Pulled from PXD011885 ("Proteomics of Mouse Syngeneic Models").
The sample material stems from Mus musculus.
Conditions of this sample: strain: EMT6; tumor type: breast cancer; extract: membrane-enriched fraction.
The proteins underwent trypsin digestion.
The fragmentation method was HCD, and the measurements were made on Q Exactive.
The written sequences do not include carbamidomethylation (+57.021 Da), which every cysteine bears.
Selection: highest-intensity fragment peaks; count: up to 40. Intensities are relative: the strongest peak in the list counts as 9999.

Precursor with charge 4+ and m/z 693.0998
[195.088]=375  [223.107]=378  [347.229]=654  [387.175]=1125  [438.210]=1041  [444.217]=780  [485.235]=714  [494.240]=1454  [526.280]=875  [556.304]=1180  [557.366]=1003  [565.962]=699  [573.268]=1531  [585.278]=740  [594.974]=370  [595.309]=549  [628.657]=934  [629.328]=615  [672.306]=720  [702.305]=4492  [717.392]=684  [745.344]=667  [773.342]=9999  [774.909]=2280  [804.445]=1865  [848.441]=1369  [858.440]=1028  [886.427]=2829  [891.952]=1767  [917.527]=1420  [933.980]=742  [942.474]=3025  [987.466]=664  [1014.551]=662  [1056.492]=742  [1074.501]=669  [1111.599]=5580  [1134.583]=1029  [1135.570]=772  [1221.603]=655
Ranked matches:
  RSEAEEAITSFN[Deamidated]GHKPPGSSEPITVK, very high, 98%
Molecular formula: C119H189N33O43
Monoisotopic mass: 2768.3617 Da
Precursor mass error: +3.0 ppm
Protein: ELAV-like protein 1 (Elavl1, P70372)
Protein positions: 157-182
Peak assignments: int GH = 195.09, y3 = 347.23, b7^2 = 387.18, int N[Deamidated]GHK = 438.21, b4 = 444.22, b9-18^2 = 485.24, b9^2 = 494.24, y11^2 = 556.30, y5 = 557.37, y16^3 = 565.96, b5 = 573.27, y17^3 = 594.97, y17^3+i = 595.31, y18^3 = 628.66, b6 = 702.31, y14^2 = 717.39, a7 = 745.34, b7 = 773.34, y15^2 = 774.91, y16^2 = 848.44, b8 = 886.43, y17^2 = 891.95, y18^2 = 942.47, b9 = 987.47, y10 = 1014.55, b10-18 = 1056.49, b10 = 1074.50, y11 = 1111.60